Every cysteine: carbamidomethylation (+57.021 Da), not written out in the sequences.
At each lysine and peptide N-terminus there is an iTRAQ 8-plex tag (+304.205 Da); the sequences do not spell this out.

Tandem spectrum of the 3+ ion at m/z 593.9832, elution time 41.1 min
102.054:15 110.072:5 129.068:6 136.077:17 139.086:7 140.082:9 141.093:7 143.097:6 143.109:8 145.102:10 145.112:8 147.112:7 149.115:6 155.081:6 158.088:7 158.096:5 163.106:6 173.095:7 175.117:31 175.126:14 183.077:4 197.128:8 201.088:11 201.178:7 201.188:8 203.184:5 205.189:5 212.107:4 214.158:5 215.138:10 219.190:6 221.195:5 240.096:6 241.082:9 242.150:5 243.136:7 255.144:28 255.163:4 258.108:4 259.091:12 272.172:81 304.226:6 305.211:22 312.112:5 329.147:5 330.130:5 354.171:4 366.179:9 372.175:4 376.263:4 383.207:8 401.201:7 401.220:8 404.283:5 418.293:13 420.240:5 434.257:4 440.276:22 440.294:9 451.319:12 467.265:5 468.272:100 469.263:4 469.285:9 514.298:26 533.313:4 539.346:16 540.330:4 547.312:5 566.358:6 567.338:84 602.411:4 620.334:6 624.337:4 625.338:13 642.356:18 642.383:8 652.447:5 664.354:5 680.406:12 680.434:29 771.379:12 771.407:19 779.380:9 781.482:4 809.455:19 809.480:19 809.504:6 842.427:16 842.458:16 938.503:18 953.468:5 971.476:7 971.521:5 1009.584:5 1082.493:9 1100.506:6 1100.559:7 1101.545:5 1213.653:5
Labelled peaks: 175.12 -> y(1), 272.17 -> y(2), 401.22 -> y(3), 514.30 -> y(4), 642.36 -> y(5), 771.41 -> y(6), 842.43 -> y(7), 971.48 -> y(8), 1100.51 -> y(9), 468.27 -> b(1), 567.34 -> b(2), 680.43 -> b(3), 809.48 -> b(4), 938.50 -> b(5), 255.14 -> y(2)-NH3, 383.21 -> y(3)-H2O, 624.34 -> y(5)-H2O, 625.34 -> y(5)-NH3, 953.47 -> y(8)-H2O, 1082.49 -> y(9)-H2O, 440.28 -> a(1), 539.35 -> a(2), 183.08 -> int EA-H2O, 201.09 -> int EA, 215.14 -> int LE-CO, 240.10 -> int EQ-H2O, 241.08 -> int EE-H2O, 242.15 -> int QL, 243.14 -> int LE, 258.11 -> int EQ, 259.09 -> int EE, 329.15 -> int AEQ, 330.13 -> int EEA, 372.18 -> int LEE, 102.05 -> E immonium, 136.08 -> Y immonium, 305.21 -> tag ion
Possible sequences:
1) YVLEEAEQLEPR (confident, 99%)
Precursor mass error: -4.5 ppm
Backbone bonds with an ion: 11 of 11
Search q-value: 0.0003
Taxon: Felis catus
Neutral mass: 1778.928 Da
Order taken from the database: none

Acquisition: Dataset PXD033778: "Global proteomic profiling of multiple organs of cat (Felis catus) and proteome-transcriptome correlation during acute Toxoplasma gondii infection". This sample is of Felis catus origin. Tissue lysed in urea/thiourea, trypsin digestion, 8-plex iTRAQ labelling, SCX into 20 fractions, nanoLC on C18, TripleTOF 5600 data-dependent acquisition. Sample conditions: time: 7 days post-infection. Proteins were subjected to digestion with trypsin. Instrument used: TripleTOF 5600.